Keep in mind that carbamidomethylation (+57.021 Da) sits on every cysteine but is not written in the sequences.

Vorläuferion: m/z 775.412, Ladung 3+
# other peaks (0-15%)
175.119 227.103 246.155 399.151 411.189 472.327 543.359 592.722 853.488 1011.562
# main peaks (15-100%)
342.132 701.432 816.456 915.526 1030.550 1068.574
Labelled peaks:
m/z 175.119: y1
m/z 227.103: PE internal
m/z 246.155: y2
m/z 342.132: PED internal
m/z 399.151: GPED internal
m/z 472.327: y4
m/z 543.359: y5
m/z 701.432: y7
m/z 816.456: y8
m/z 853.488: b10
m/z 915.526: y9
m/z 1011.562: b12
m/z 1030.550: y10
m/z 1068.574: b13
Peptide: KQLALGGGGAASGPEDVN[+0.9840]GTALIAR
Confidence in the match: probable
Modifications: deamidation on N18 | Molecular formula: C98H166N30O35 | Cleavages seen: 11 of 24 | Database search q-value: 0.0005 | Organism: Caulobacter vibrioides | Observed mass: 2323.214 Da

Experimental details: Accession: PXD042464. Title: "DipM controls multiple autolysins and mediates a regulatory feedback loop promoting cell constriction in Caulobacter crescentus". The sample material stems from Caulobacter vibrioides. Recorded for this sample: strain: NA1000 derivative; material: cells; extract: anti-FLAG co-immunoprecipitation after formaldehyde crosslinking. Protein cleavage by trypsin. Acquisition details: instrument Q Exactive Plus, fragmentation HCD.